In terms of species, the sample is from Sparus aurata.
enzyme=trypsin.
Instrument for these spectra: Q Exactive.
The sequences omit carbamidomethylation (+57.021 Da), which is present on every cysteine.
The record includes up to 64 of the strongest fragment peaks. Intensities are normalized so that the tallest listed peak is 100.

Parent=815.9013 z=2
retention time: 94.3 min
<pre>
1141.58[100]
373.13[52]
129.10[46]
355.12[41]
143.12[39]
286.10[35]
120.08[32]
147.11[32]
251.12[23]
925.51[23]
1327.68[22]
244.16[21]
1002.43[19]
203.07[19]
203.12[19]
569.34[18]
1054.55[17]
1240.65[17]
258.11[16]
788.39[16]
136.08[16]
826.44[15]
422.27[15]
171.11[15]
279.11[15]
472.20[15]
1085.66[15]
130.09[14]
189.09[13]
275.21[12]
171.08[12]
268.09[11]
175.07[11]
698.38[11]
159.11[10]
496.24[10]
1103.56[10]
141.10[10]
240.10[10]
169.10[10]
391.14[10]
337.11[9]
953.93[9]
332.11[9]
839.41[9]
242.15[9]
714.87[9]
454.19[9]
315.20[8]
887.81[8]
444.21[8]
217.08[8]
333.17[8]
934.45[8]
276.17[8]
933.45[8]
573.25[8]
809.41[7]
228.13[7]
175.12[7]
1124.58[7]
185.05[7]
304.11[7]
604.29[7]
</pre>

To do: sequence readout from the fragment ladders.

Converting the precursor at m/z 815.9013 (2+) to neutral mass gives 1629.788 Da.

y ladder from the C-terminus, baseline water + proton = 19.018:
y1 147.11: +128.09 = K
y2 275.21: +128.10 = K
y3 422.27: +147.06 = F
y4 569.34: +147.07 = F
y5 698.38: +129.04 = E
y6 826.44: +128.06 = Q
y7 925.51: +99.07 = V
y8 1054.55: +129.04 = E
y9 1141.58: +87.03 = S
y10 1240.65: +99.07 = V
y11 1327.68: +87.03 = S
How far from the last y ion to MH+? 303.12 = a stretch that the mass alone does not identify

The b series goes from the N-terminus, and its starting value is a proton (1.007):
b2 203.07: +202.06 = a gap consistent with A + M, or D + S
b3 304.11: +101.04 = T
b4 391.14: +87.03 = S

Sequence with mass gaps: <202.06>TSVSEVQEFFKK.

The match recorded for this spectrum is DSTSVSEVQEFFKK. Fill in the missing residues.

DS accounts for the 202.06 gap (calc. 202.059).
Calculated mass 1629.789 Da; observed 1629.788 Da.

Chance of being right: 99%
Fragment assignments:
* 120.08 = imm(F)
* 129.10 = y1-H2O
* 130.09 = y1-NH3
* 147.11 = y1
* 171.08 = internal ST-H2O
* 175.07 = a2
* 185.05 = b2-H2O
* 189.09 = internal ST
* 203.07 = b2
* 217.08 = internal SE
* 228.13 = internal VQ
* 240.10 = internal QE-H2O
* 258.11 = internal QE
* 275.21 = y2
* 276.17 = internal FK
* 286.10 = b3-H2O
* 304.11 = b3
* 373.13 = b4-H2O
* 391.14 = b4
* 422.27 = y3
* 444.21 = internal SEVQ
* 472.20 = b5-H2O
* 569.34 = y4
* 698.38 = y5
* 714.87 = y12++
* 809.41 = y6-NH3
* 826.44 = y6
* 925.51 = y7
* 1054.55 = y8
* 1141.58 = y9
* 1240.65 = y10
* 1327.68 = y11